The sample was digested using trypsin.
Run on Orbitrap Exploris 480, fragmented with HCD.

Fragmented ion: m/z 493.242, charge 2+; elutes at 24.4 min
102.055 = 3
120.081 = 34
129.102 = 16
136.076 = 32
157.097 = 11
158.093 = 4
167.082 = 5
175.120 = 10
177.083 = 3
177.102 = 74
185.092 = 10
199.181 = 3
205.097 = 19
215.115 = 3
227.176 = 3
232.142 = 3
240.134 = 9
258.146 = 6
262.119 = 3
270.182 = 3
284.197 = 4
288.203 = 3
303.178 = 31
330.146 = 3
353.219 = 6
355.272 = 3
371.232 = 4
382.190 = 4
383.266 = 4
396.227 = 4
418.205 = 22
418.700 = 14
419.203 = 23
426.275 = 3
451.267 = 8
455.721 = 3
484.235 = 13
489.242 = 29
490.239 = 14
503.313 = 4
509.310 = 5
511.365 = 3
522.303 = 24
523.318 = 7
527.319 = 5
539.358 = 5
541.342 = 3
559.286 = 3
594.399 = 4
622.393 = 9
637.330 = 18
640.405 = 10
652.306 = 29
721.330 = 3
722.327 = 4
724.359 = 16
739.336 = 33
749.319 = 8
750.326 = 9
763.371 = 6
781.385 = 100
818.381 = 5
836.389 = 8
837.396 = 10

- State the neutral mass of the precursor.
  The value is 984.469 Da, the product of (m/z − 1.00728) and 2.

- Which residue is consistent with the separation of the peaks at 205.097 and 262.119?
  gap=57.022; residue=glycine (G); residue mass=57.021

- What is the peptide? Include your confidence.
  GFGSDAYLR (prob. 99%)

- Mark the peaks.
    120.081 F immonium
  136.076 Y immonium
  158.093 y1-NH3
  175.120 y1
  177.102 a2
  205.097 b2
  262.119 b3
  288.203 y2
  382.190 y7-H2O(2+)
  451.267 y3
  455.721 y8-H2O(2+)
  484.235 p-H2O(2+)
  522.303 y4
  637.330 y5
  724.359 y6
  763.371 y7-H2O
  781.385 y7

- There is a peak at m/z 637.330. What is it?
  m/z 637.330: y5, the last 5 residues (DAYLR), charge 1+.

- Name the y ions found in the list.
  y1, y2, y3, y4, y5, y6 and y7.

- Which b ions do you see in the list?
  b2 and b3.

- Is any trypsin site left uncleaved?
  No.